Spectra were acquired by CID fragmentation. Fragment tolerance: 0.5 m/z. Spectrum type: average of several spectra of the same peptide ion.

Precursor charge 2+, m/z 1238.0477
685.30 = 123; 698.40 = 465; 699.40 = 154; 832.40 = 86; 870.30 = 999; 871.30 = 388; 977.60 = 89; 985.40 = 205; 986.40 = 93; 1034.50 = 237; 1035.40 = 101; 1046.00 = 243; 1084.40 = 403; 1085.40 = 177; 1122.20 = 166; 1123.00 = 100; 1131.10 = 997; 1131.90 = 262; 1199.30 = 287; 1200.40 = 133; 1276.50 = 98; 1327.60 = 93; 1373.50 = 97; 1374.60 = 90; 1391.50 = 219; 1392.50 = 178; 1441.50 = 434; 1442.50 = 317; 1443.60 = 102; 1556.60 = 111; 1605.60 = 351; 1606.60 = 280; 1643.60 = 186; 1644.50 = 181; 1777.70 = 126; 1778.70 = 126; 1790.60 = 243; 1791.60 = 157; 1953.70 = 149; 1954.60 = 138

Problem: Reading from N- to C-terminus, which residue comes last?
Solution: Arginine (R).

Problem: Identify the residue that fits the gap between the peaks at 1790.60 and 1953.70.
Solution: It works out to 163.10, which fits tyrosine (Y) (residue mass 163.06).

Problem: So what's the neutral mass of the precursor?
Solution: It is 2474.081 Da, since (m/z − 1.00728) × 2 gives that value.

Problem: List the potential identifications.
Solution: VDGLHYFSDNKDVDGDQTYMR (prob. 0.99)

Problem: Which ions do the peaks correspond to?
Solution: b6 (685.30), y5 (698.40), y5 isotope (699.40), b7 (832.40), y7 (870.30), y7 isotope (871.30), y16++ (977.60), y8 (985.40), y8 isotope (986.40), b9 (1034.50), b9 isotope (1035.40), y17++ (1046.00), y9 (1084.40), y9 isotope (1085.40), y19++ (1131.10), y10 (1199.30), y10 isotope (1200.40), b11 (1276.50), y11 (1327.60), b12-H2O (1373.50), b12-H2O isotope (1374.60), b12 (1391.50), b12 isotope (1392.50), y12 (1441.50), y12 isotope (1442.50), y13 (1556.60), b14 (1605.60), b14 isotope (1606.60), y14 (1643.60), y14 isotope (1644.50), b16 (1777.70), b16 isotope (1778.70), y15 (1790.60), y15 isotope (1791.60), y16 (1953.70), y16 isotope (1954.60)

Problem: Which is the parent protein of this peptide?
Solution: Outer membrane porin C (ompC, P06996), residues 38 to 58.

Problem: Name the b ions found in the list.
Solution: b6, b7, b9, b11, b12, b14 and b16.

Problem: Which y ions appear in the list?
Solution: y5, y7, y8, y9, y10, y11, y12, y13, y14, y15, y16, y17 and y19.